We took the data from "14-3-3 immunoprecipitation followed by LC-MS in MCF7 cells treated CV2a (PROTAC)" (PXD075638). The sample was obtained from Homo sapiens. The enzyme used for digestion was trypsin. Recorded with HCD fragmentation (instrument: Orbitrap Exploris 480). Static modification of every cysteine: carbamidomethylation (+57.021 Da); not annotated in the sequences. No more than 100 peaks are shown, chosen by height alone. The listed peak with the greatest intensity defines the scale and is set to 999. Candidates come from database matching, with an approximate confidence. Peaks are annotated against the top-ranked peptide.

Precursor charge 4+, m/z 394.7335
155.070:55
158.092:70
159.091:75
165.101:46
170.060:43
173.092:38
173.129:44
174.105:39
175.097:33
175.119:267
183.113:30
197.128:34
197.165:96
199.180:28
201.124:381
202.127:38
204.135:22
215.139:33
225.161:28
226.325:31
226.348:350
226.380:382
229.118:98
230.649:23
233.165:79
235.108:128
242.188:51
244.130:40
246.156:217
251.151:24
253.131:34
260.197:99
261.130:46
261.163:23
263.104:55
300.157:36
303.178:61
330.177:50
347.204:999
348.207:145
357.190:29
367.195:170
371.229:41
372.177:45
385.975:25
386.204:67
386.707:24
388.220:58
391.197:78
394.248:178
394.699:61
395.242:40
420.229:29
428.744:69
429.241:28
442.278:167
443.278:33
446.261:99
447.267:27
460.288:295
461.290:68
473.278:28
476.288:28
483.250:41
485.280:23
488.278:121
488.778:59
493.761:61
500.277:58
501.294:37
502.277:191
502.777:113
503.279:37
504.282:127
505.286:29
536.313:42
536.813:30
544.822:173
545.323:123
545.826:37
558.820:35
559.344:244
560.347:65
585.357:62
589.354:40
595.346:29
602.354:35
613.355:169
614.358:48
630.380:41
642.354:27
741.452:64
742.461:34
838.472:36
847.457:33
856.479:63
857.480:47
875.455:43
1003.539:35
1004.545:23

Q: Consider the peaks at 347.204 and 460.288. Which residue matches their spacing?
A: The distance between the peaks is 113.084, which fits the residue mass of leucine or isoleucine (L/I), 113.084.

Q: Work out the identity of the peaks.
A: 158.09 y1-NH3, 165.10 y3-H2O 2+, 173.09 internal TA, 174.11 y3 2+, 175.12 y1, 197.13 internal LT-H2O, 215.14 internal LT, 225.16 b2-NH3, 230.65 y4 2+, 235.11 internal DF-CO, 242.19 b2, 244.13 internal KD, 246.16 y2, 263.10 internal DF, 330.18 y3-NH3, 347.20 y3, 348.21 y3 iso1, 371.23 b3, 372.18 internal IEE, 391.20 internal KDF, 420.23 b7-NH3 2+, 428.74 b7 2+, 442.28 y4-H2O, 443.28 y4-H2O iso1, 460.29 y4, 461.29 y4 iso1, 473.28 y8-H2O 2+, 483.25 b4-NH3, 493.76 b8-NH3 2+, 500.28 b4, 502.28 b8 2+, 502.78 b8 2+ iso1, 503.28 b8 2+ iso2, 504.28 internal IKDF, 505.29 internal IKDF iso1, 558.82 b9 2+, 585.36 a5, 595.35 b5-H2O, 613.36 b5, 614.36 b5 iso1, 741.45 b6, 742.46 b6 iso1, 838.47 b7-H2O, 856.48 b7, 857.48 b7 iso1, 1003.54 b8, 1004.55 b8 iso1

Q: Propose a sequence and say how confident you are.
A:
  KIEEIKDFLLTAR, probability 99%

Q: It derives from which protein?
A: Large ribosomal subunit protein eL38 (RPL38, P63173), residues 4 to 16.